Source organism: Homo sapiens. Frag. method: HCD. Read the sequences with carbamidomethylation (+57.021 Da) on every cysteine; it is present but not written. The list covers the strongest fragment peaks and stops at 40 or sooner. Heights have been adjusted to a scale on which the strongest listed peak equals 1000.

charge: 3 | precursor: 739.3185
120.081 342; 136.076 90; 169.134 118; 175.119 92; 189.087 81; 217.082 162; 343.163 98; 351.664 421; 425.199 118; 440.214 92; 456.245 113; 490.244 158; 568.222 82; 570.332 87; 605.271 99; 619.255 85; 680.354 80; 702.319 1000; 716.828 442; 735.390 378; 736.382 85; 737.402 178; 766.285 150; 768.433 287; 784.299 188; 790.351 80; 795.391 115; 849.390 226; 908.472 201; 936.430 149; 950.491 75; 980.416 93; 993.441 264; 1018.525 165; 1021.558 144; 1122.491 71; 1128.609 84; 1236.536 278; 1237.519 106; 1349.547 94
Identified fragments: y1 175.119; y3 490.244; y4 605.271; y5 702.319; y5^2+ 351.664; y6 849.390; y6^2+ 425.199; y7 936.430; y8 993.441; y9 1122.491; y10 1236.536; y12^2+ 716.828; y13^2+ 790.351; b2 217.082; b6 784.299; b8 980.416; b5-H2O 619.255; b6-H2O 766.285; b12-H2O 1349.547; a2 189.087; internal VNE 343.163; internal PVNE 440.214; internal SWFM[+15.9949] 568.222; F immonium 120.081
Candidate sequences:
* SESWFM[+15.9949]PVNEGSFPDWER (99%)
Modifications: oxidation on M6
Molecular formula: C100H134N24O32S
Bonds covered: 12 of 17
Order not shown by the fragments: S1-E2, S3-F5, P7-V8, W16-E17